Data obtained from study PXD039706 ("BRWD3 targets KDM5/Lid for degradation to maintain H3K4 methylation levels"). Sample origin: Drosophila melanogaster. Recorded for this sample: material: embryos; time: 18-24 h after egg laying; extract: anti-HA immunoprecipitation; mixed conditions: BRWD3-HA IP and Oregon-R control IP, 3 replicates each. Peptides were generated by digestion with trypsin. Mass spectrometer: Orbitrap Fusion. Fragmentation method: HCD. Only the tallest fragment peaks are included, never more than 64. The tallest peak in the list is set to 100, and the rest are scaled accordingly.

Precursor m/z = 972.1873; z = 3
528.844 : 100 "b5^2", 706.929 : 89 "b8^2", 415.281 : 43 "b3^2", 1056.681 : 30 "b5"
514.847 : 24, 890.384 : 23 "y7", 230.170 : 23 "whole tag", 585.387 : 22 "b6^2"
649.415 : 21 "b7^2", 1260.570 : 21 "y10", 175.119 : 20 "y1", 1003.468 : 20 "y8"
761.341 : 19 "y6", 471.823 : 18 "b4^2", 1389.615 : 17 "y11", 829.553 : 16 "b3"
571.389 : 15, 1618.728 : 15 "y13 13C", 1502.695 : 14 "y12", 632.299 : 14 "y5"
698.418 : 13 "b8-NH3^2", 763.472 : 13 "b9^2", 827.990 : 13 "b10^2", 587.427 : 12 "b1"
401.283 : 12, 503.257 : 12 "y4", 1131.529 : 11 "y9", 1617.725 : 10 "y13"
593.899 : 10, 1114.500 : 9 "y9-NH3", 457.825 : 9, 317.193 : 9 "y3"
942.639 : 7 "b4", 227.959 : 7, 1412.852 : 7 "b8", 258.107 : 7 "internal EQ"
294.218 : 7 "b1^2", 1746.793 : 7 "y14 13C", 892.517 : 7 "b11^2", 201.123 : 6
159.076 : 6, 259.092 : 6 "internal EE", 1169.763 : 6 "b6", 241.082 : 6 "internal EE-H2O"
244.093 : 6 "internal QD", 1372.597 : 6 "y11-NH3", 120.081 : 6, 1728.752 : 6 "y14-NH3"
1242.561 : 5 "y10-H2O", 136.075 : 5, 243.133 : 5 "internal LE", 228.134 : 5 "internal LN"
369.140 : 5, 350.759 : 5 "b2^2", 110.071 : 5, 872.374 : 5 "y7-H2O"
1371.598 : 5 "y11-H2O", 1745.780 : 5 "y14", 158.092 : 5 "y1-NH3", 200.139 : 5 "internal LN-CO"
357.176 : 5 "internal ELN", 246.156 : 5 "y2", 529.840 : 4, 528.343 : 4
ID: [+229.1629]-K[+229.1629]LELNIQDLEEQLEEEE[+57.0215]AAR, very likely, 85%
Bonds covered: 19 of 19
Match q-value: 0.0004
Measured neutral mass: 2913.540 Da